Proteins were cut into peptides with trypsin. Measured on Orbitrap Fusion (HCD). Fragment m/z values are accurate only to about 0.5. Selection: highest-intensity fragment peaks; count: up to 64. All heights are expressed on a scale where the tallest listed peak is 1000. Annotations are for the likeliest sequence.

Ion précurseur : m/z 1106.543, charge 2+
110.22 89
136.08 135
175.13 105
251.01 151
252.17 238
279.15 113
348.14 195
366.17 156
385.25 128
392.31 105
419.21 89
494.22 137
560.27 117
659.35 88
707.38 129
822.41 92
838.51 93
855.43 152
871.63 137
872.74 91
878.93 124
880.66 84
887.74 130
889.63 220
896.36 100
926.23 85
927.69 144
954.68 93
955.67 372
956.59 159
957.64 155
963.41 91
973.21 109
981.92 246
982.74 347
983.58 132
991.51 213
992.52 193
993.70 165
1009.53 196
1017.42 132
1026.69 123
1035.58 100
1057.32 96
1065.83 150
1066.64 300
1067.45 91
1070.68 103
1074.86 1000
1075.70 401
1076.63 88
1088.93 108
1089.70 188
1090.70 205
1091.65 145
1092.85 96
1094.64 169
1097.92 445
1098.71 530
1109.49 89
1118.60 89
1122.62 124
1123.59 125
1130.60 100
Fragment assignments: 1097.92 -> prec-H2O²⁺, 252.17 -> b2, 991.51 -> y9 or b9-H2O, 1090.70 -> y10, 1009.53 -> b9, 348.14 -> b3-H2O, 366.17 -> b3, 1091.65 -> y10 isotope, 494.22 -> b4, 707.38 -> y6, 1122.62 -> b10, 175.13 -> y1, 896.36 -> b8
Peptide: HNNQGESELIVGNLTLNM[+15.9949]GR (confidence 90%)
Monoisotopic mass: 2211.0702 Da
Backbone bonds with an ion: 8 of 19
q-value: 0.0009
Stretches of unproven order: H1-N2, G5-E8, V11-L14, T15-G19